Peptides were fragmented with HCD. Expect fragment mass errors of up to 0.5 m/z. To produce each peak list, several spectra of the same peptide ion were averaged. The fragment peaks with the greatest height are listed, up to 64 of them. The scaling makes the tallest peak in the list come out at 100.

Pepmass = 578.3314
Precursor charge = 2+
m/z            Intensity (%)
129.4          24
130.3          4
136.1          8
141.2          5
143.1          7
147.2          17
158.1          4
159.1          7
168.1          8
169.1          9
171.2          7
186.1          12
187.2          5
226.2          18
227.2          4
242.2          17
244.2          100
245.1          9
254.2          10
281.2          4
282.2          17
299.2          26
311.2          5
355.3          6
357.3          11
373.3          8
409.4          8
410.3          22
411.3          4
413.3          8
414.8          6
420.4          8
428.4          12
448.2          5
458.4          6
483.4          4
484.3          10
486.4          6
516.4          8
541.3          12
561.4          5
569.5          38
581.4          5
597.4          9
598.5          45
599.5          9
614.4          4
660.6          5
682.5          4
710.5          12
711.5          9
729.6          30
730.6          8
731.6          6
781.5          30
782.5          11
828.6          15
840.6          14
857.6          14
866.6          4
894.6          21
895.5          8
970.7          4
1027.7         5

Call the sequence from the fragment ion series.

The precursor at m/z 578.3314, charge 2+, has a neutral mass of 1154.648 Da.

y ladder, starting at 19.018 for water plus a proton, read from the C-terminus:
y1 147.2: +128.2 = K/Q
y2 244.2: +97.0 = P
y3 357.3: +113.1 = L/I
y4 428.4: +71.1 = A
y5 541.3: +112.9 = L/I
y6 598.5: +57.2 = G
y7 729.6: +131.1 = M
y8 857.6: +128.0 = K/Q
y9 970.7: +113.1 = L/I
y10 1027.7: +57.0 = G
Interval from the last y ion to the full peptide (MH+): 128.0 = K/Q

The b-ion series, read from the N-terminus, with a start of 1.007 (one proton):
b2 186.1: +185.1 = a gap consistent with A + N, or G + K/Q
b3 299.2: +113.1 = L/I

Matched peptide: QGLQMGIALPK. Calculated mass: 1154.648 Da. The mass differences alone cannot distinguish L from I or K from Q.

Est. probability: 99%
Peak identities: 147.2: y1, 244.2: y2, 357.3: y3, 428.4: y4, 541.3: y5, 598.5: y6, 729.6: y7, 857.6: y8, 970.7: y9, 1027.7: y10, 186.1: b2, 299.2: b3, 226.2: y2-H2O, 581.4: y6-NH3, 840.6: y8-NH3, 168.1: b2-H2O, 169.1: b2-NH3, 281.2: b3-H2O, 282.2: b3-NH3, 409.4: b4-H2O, 597.4: b6-H2O, 710.5: b7-H2O, 781.5: b8-H2O, 894.6: b9-H2O, 158.1: a2, 410.3: b4-NH3 or y4-H2O, 569.5: parent-H2O++, 599.5: y6 iso1, 730.6: y7 iso1, 782.5: b8-H2O iso1